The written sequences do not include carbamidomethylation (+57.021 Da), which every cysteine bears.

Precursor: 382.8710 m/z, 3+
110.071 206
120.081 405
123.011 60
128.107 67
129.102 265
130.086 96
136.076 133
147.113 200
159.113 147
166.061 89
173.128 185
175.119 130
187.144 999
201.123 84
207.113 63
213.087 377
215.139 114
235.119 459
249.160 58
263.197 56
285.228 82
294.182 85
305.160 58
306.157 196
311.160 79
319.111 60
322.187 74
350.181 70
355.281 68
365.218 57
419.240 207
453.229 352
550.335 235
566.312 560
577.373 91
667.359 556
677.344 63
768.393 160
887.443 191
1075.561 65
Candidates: {"AGLHTMELFK": 0.99}
Modifications: none
Elemental formula: C52H83N13O14S
Precursor mass error: +0.7 ppm
Intensity explained: 37%
Bonds covered: 7 of 9
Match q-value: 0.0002
Peptide ends: one end was not made by the enzyme
Order not shown by the fragments: G2-L3, E7-L8
Fragment assignments:
667.359  y(5)
120.081  F immonium
453.229  y(7)(2+)
129.102  y(1)-H2O
110.071  H immonium
147.113  y(1)
306.157  b(6)(2+)
887.443  y(7)-H2O
768.393  y(6)
130.086  y(1)-NH3
294.182  y(2)
1075.561  y(9)

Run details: The digest was prepared with trypsin. Mass spectrometer: Orbitrap Exploris 480.